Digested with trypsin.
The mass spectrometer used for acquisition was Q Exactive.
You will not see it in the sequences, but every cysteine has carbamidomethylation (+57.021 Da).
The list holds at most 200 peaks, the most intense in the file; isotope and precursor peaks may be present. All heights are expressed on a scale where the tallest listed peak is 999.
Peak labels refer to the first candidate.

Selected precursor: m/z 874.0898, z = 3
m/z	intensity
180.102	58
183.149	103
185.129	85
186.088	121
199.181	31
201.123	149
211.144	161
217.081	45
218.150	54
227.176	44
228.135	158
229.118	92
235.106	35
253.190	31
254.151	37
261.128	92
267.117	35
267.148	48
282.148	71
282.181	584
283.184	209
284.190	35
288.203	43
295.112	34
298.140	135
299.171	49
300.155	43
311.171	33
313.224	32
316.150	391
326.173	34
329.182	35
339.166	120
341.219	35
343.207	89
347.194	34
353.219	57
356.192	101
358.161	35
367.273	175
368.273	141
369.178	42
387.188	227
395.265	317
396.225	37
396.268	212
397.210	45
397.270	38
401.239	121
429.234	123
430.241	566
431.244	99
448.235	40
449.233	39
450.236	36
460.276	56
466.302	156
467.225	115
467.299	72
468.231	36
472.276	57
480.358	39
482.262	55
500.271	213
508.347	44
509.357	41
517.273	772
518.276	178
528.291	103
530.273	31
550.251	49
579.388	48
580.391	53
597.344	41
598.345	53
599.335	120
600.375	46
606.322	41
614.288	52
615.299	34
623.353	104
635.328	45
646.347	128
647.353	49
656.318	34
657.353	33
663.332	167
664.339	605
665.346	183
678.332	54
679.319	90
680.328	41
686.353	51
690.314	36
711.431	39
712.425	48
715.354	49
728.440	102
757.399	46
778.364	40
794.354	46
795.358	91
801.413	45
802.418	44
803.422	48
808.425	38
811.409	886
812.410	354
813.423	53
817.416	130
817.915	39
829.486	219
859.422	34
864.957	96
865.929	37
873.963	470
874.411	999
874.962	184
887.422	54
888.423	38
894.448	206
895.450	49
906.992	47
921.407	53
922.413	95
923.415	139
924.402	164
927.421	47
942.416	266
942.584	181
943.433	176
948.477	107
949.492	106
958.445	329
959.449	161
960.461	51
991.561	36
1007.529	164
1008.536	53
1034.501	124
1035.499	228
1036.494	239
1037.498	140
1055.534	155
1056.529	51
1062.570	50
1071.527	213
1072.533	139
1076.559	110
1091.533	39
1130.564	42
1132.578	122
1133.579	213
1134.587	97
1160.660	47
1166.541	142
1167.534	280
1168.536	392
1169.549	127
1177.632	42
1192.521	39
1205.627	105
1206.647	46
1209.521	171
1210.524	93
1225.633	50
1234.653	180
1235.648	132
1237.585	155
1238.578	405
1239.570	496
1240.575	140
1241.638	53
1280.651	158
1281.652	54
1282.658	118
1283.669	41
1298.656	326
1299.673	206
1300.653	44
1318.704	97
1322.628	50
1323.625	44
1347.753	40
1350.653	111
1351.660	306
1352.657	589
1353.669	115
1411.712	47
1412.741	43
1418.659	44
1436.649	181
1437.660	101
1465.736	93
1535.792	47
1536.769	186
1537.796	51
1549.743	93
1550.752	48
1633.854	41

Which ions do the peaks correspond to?
430.24	y4
517.27	y5 +S
664.34	y6 +F
811.41	y7 +F
958.45	y8 +M[+15.9949]
1071.53	y9 +L
1241.64	y11 +GL
1298.66	y12 +G
201.12	b2 +LS
316.15	b3 +D
429.23	b4 +L
500.27	b5 +A
663.33	b6 +Y
778.36	b7 +D
1209.52	b11
1436.65	b14 +IGG
1549.74	b15 +L
894.45	y8-CH4SO
1007.53	y9-CH4SO
1177.63	y11-CH4SO
1234.65	y12-CH4SO
1280.65	y12-H2O
298.14	b3-H2O
482.26	b5-H2O
401.24	a4
472.28	a5
228.14	int IGG
299.17	int QIG
300.16	int DLA
311.17	int SQI-H2O
329.18	int SQI
341.22	int IGGL
356.19	int QIGG
387.19	int SDLA
431.24	y4 M+1
518.28	y5 M+1
665.35	y6 M+1
812.41	y7 M+1
895.45	y8-CH4SO M+1
959.45	y8 M+1
1008.54	y9-CH4SO M+1
1072.53	y9 M+1
1210.52	b11 M+1
1235.65	y12-CH4SO M+1
1281.65	y12-H2O M+1
1437.66	b14 M+1
1550.75	b15 M+1

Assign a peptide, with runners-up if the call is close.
{"LSDLAYDTDSQIGGLLM[+15.9949]FFSPTGR": 0.99}

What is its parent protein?
Methane monooxygenase/ammonia monooxygenase subunit B (EHO51_01985, A0A3G8M1P8, Methylocystis rosea), residues 377 to 400; it is shared, with other genes numbering 1.

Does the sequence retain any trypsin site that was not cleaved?
No missed sites.

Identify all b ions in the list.
b2, b3, b4, b5, b6, b7, b11, b14 and b15.

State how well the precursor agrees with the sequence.
Calculation gives m/z 874.0915, hence an error of -1.9 ppm.